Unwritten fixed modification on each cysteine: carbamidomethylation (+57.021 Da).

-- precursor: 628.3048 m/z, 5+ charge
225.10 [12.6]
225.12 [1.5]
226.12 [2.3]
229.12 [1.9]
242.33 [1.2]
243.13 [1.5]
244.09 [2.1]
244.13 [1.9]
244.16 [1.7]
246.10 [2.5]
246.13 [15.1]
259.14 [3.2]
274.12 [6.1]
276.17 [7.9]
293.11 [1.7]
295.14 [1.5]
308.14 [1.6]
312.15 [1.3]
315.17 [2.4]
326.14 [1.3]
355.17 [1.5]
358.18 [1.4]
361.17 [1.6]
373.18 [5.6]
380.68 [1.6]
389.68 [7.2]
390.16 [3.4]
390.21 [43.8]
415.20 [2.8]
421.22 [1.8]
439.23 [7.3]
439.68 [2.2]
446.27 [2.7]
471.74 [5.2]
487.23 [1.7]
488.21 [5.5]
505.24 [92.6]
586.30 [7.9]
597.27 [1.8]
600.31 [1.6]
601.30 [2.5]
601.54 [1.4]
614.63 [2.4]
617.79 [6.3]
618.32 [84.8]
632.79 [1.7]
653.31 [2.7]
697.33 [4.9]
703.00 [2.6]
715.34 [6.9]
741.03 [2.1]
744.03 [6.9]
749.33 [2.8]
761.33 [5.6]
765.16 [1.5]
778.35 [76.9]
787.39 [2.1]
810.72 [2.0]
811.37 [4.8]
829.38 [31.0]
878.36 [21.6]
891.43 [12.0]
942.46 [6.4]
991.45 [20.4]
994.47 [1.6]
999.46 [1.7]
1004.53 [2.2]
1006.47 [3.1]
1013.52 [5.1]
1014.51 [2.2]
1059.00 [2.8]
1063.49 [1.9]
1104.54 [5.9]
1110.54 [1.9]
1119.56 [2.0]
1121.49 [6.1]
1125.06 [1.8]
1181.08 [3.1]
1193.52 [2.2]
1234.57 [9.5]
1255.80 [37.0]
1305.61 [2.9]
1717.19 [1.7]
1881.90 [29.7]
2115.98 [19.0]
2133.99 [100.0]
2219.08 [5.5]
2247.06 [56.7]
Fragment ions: {"y2": 276.17, "y3": 390.21, "y4": 505.24, "y5": 618.32, "y6": 778.35, "y6²⁺": 389.68, "y7": 891.43, "y8": 1004.53, "y15": 1881.90, "b2": 225.10, "b3": 326.14, "b4": 439.23, "b5": 586.30, "b6": 715.34, "b6²⁺": 358.18, "b7": 829.38, "b7²⁺": 415.20, "b8": 942.46, "b8²⁺": 471.74, "b9": 1013.52, "b16³⁺": 614.63, "b18": 2133.99, "b19": 2247.06, "b20³⁺": 787.39, "y2-NH3": 259.14, "y3-NH3": 373.18, "y4-H2O": 487.23, "y4-NH3": 488.21, "y5-H2O": 600.31, "y5-NH3": 601.30, "y6-NH3": 761.33, "y6-H2O²⁺": 380.68, "b3-H2O": 308.14, "b4-H2O": 421.22, "b6-H2O": 697.33, "b7-H2O": 811.37, "b10-H2O": 1110.54, "b17-NH3²⁺": 994.47, "b18-H2O": 2115.98, "b18-NH3²⁺": 1059.00, "a19": 2219.08, "internal LD": 229.12, "internal EL": 243.13, "internal EN": 244.09, "internal N[Deamidated]K": 244.13, "internal LC-CO": 246.13, "internal LC": 274.12, "internal YE": 293.11, "internal AN[Deamidated]K": 315.17}
Peptide call: HSTIFENLAN[Deamidated]KADRDQYELLCLDNTR
ID confidence: 0.75
Not ruled out: HSTIFENLANKADRDQ[Deamidated]YELLCLDNTR 0.15
From protein: Serotransferrin (TF, P02787)
Precursor neutral mass: 3136.488 Da

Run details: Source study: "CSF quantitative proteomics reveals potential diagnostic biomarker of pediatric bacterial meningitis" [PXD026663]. Sampled organism(s): Homo sapiens. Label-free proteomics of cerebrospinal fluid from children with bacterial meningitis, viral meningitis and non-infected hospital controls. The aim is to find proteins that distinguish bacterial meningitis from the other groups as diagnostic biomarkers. Conditions of this sample: material: cerebrospinal fluid. Protein cleavage by trypsin. Spectra from Q Exactive. Fragment m/z values are singly charged equivalents where a charge could be assigned, and as recorded otherwise.